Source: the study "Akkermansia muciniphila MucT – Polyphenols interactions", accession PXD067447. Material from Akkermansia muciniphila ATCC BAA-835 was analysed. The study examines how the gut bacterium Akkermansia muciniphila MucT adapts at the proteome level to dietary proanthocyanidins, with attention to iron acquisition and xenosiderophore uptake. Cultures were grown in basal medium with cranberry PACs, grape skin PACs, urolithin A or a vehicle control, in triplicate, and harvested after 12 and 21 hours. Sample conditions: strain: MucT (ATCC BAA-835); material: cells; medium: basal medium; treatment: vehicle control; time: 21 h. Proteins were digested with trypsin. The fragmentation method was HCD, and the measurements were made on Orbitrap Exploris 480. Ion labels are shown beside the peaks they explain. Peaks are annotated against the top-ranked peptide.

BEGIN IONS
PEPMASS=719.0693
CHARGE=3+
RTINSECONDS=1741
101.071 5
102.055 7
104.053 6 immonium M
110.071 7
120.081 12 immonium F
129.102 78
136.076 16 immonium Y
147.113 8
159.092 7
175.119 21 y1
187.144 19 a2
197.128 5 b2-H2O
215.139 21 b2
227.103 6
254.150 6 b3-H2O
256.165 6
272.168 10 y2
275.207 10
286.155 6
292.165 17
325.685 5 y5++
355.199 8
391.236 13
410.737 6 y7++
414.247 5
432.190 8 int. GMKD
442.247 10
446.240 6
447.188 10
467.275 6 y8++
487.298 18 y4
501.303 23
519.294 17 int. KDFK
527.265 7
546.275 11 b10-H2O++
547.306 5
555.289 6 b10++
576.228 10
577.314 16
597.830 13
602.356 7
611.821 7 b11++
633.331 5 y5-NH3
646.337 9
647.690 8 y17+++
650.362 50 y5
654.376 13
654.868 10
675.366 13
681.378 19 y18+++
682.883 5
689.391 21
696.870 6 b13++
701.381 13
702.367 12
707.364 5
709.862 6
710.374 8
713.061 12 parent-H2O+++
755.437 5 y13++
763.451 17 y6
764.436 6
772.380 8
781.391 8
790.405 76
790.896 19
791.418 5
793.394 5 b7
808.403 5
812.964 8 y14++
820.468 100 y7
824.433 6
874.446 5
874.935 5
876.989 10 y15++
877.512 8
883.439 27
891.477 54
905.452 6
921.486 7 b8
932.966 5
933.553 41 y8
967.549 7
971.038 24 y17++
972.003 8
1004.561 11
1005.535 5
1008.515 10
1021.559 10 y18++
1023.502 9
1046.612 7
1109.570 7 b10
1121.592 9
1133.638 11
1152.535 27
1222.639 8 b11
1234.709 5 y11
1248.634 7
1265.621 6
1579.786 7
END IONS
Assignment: ITGMKDFKTSLLGIYSKPR (0.99)
Mods: none | Monoisotopic mass: 2154.1871 Da | Mass error: -0.5 ppm | Bond coverage: 15 of 18 | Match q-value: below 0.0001 | Order not fixed by the main ion series: G3-M4, T9-S10, S16-K17